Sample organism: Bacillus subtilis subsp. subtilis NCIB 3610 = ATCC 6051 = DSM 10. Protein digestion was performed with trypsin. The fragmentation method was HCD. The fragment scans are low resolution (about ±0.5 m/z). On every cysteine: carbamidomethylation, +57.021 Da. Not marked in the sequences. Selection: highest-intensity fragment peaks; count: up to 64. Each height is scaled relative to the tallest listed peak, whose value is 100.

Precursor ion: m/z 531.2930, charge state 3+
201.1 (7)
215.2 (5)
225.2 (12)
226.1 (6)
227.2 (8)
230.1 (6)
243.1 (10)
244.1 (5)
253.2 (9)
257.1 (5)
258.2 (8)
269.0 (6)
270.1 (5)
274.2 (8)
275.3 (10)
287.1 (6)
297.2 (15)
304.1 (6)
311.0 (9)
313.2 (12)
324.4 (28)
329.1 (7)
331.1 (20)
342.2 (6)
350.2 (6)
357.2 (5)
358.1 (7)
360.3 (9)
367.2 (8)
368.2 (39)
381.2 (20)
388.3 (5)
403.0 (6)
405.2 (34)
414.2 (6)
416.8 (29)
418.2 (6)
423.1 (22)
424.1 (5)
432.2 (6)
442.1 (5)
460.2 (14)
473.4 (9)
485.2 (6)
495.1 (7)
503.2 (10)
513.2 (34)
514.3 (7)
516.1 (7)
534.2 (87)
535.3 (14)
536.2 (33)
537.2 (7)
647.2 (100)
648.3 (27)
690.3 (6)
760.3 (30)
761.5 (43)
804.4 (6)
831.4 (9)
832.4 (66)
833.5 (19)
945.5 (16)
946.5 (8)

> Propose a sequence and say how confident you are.
GEHVLPGAALLEMVR
Estimated confidence: confident, 99%

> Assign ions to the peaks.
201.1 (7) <?>
215.2 (5) <?>
225.2 (12) <?>
226.1 (6) <?>
227.2 (8) <?>
230.1 (6) <?>
243.1 (10) <?>
244.1 (5) <?>
253.2 (9) <?>
257.1 (5) <y2-NH3>
258.2 (8) <?>
269.0 (6) <?>
270.1 (5) <?>
274.2 (8) <y2>
275.3 (10) <?>
287.1 (6) <?>
297.2 (15) <?>
304.1 (6) <?>
311.0 (9) <?>
313.2 (12) <?>
324.4 (28) <?>
329.1 (7) <?>
331.1 (20) <?>
342.2 (6) <?>
350.2 (6) <?>
357.2 (5) <?>
358.1 (7) <?>
360.3 (9) <?>
367.2 (8) <?>
368.2 (39) <?>
381.2 (20) <b8++>
388.3 (5) <?>
403.0 (6) <?>
405.2 (34) <y3>
414.2 (6) <?>
416.8 (29) <b9++>
418.2 (6) <?>
423.1 (22) <b4>
424.1 (5) <b4 isotope>
432.2 (6) <?>
442.1 (5) <?>
460.2 (14) <?>
473.4 (9) <b10++>
485.2 (6) <?>
495.1 (7) <?>
503.2 (10) <?>
513.2 (34) <?>
514.3 (7) <?>
516.1 (7) <y4-H2O>
534.2 (87) <y4>
535.3 (14) <y4 isotope>
536.2 (33) <b5>
537.2 (7) <b5 isotope>
647.2 (100) <y5>
648.3 (27) <y5 isotope>
690.3 (6) <b7>
760.3 (30) <y6>
761.5 (43) <b8>
804.4 (6) <?>
831.4 (9) <y7>
832.4 (66) <b9>
833.5 (19) <b9 isotope>
945.5 (16) <b10>
946.5 (8) <b10 isotope>

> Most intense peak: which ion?
Ion y5 is the peak at m/z 647.2: the last 5 residues (LEMVR), charge 1+.